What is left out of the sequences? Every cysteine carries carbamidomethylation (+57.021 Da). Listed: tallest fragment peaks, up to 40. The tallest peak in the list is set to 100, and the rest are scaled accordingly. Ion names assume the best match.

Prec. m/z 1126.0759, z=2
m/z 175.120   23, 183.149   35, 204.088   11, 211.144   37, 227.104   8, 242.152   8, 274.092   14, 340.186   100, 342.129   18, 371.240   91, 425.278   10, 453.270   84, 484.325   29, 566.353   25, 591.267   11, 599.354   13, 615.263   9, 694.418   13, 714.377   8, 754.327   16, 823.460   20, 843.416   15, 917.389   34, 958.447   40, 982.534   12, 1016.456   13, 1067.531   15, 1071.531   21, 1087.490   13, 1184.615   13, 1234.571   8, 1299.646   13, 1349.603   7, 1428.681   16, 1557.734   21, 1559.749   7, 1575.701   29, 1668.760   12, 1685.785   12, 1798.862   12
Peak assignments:
y1: 175.120
a2: 183.149
b2: 211.144
internal-LQ: 242.152
b3: 340.186
y3: 371.240
a4: 425.278
b4: 453.270
y4: 484.325
b5: 566.353
y5: 599.354
b6: 694.418
y6: 714.377
b7: 823.460
y7: 843.416
y8: 958.447
b9: 1067.531
y9: 1071.531
y10: 1184.615
y11: 1299.646
y12: 1428.681
y13: 1557.734
y14-NH3: 1668.760
y14: 1685.785
y15: 1798.862
Matches:
- (+26.02)-ALEILQEEDLIDEDDIPVR (90%)
Modifications: an acetaldehyde adduct on the N-terminus; Calculated monoisotopic mass: 2250.1267 Da; Precursor mass error: +4.7 ppm; Matched intensity: 77%; Cleavages seen: 16 of 18; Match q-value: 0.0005

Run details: Taxon: Homo sapiens. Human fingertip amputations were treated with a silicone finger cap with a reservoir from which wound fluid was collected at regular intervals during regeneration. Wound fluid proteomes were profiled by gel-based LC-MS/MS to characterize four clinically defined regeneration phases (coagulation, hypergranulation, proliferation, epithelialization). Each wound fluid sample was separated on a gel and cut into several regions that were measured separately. Recorded for this sample: material: wound fluid; clinical group: fingertip amputation wound; treatment: silicone finger cap. Digestion of the proteins employed trypsin. Data were collected on Q Exactive HF.